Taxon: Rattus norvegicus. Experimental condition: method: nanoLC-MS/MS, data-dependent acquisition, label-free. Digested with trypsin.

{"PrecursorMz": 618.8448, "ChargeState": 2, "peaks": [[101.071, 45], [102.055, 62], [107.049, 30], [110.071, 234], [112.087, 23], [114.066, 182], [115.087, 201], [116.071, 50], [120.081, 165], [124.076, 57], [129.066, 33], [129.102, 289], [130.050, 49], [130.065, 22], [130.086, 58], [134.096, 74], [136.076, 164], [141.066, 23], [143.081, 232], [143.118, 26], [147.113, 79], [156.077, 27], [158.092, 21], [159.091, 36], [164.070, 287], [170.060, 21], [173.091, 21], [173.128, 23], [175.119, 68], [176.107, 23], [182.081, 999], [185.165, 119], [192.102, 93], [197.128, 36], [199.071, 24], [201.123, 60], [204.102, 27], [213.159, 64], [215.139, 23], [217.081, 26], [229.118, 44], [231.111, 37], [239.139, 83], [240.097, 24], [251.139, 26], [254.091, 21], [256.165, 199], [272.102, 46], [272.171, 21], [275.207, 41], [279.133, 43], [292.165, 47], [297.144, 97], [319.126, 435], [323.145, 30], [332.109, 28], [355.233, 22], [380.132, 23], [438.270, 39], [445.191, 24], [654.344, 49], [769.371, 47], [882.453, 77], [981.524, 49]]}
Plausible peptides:
1. (carb)-VLVLDTDYKK, probability 0.85
Calculated mass: 1235.6762 Da
Explained intensity: 28%
Bonds covered: 8 of 9
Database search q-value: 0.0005
Source protein: Beta-lactoglobulin (LGB, P02754)
Position in protein: 108-117
Species: Bos taurus
Observed mass: 1235.675 Da
Fragment annotation: 129.102 y_1-H2O, 143.081 b_1, 115.087 a_1, 256.165 b_2, 136.076 immonium Y, 147.113 y_1, 882.453 y_7, 130.086 y_1-NH3, 654.344 y_5, 981.524 y_8, 769.371 y_6, 275.207 y_2, 438.270 y_3, 332.109 int DTD, 445.191 int LDTD, 355.233 b_3